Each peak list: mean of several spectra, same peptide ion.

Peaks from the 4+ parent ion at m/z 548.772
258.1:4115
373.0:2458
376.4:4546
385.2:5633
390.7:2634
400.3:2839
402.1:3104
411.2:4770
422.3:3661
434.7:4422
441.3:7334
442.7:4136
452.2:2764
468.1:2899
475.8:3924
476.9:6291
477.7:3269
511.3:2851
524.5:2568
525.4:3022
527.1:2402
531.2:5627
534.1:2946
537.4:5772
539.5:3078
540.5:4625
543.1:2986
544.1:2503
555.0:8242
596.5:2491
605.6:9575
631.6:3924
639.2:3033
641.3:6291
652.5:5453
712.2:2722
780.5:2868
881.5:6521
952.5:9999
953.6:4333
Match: IC[+57.0215]HLNNC[+57.0215]ATGVATQDDKL[+6.0201]R, 99%
Modified residues: carbamidomethylation on C2, carbamidomethylation on C7 and a heavy SILAC label on L18
Theoretical neutral mass: 2191.0569 Da
Explained intensity: 50%
Source protein: Glutamate synthase [NADPH] large chain (gltB, P09831)
Residues the ladder does not order: I1-H3, L4-C7, G10-V11, K17-R19
Labelled peaks: 422.3: y3; 537.4: y4; 652.5: y5; 780.5: y6; 390.7: y6(2+); 881.5: y7; 441.3: y7(2+); 952.5: y8; 555.0: y10(2+); 605.6: y11(2+); 641.3: y12(2+); 411.2: b3; 543.1: b9(2+); 596.5: y11-H2O(2+); 534.1: b9-H2O(2+) or b9-NH3(2+); 953.6: y8+i

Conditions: Sampled organism(s): Escherichia coli. Tandem mass spectra were obtained by HCD. Fragment tolerance: 0.5 m/z.